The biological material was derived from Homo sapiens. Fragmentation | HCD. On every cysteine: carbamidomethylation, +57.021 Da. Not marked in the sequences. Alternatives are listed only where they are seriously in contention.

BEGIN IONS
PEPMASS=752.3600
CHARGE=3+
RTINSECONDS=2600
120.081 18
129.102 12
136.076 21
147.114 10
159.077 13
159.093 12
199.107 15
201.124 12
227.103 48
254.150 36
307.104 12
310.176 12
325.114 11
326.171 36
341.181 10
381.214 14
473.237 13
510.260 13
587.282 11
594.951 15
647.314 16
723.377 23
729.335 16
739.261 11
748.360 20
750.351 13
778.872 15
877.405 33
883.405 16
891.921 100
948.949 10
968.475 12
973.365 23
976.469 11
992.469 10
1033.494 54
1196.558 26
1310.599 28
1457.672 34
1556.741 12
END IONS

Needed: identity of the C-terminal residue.
K, that is, lysine.

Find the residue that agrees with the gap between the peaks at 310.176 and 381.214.
The gap is 71.038, which matches alanine (A), residue mass 71.037.

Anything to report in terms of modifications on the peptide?
No, none.

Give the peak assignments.
F immonium = 120.081 | y1-H2O = 129.102 | Y immonium = 136.076 | y1 = 147.114 | b2 = 159.077 | int. PE-CO = 199.107 | int. LS = 201.124 | int. PE = 227.103 | b3-H2O = 254.150 | y2 = 310.176 | int. PEV = 326.171 | b4-H2O = 341.181 | y3 = 381.214 | b5 = 473.237 | y4 = 510.260 | int. PEVFN = 587.282 | y5 = 647.314 | y12++ = 729.335 | y6 = 748.360 | int. PEVFNY = 750.351 | y13++ = 778.872 | y7 = 877.405 | y15-NH3++ = 883.405 | y15++ = 891.921 | y16++ = 948.949 | y8 = 976.469 | y17++ = 992.469 | y9 = 1033.494 | y10 = 1196.558 | y11 = 1310.599 | y12 = 1457.672 | y13 = 1556.741

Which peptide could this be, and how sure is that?
GTLSNPEVFNYGVETHEAYK [0.99]